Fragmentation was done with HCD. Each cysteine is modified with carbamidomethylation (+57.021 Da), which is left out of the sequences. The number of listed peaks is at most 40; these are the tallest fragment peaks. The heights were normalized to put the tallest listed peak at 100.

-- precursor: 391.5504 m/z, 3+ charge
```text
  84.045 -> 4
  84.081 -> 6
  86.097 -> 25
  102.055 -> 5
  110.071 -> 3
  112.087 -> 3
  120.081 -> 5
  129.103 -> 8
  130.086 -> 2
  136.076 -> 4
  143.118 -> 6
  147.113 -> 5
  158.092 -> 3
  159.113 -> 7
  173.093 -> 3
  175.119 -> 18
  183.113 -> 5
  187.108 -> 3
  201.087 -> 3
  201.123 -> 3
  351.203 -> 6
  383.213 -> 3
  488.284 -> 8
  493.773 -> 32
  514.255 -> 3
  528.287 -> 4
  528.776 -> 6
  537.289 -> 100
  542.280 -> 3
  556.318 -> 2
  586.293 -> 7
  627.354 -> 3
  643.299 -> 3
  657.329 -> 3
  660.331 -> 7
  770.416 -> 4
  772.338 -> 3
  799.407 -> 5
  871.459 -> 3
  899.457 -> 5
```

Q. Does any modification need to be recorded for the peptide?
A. None to report.

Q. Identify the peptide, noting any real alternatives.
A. VSGIRGDALER
Match confidence: firm, 99%

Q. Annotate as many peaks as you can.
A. y10²⁺ (537.289); y9²⁺ (493.773); immonium L/I (86.097); y1 (175.119); y4 (488.284); a2 (159.113); y6 (660.331); y10-NH3²⁺ (528.776); immonium E (102.055); y7-NH3 (799.407); immonium E-H2O (84.045); y10-H2O²⁺ (528.287); b2 (187.108); y6-NH3 (643.299); y1-NH3 (158.092); immonium R-NH3 (112.087)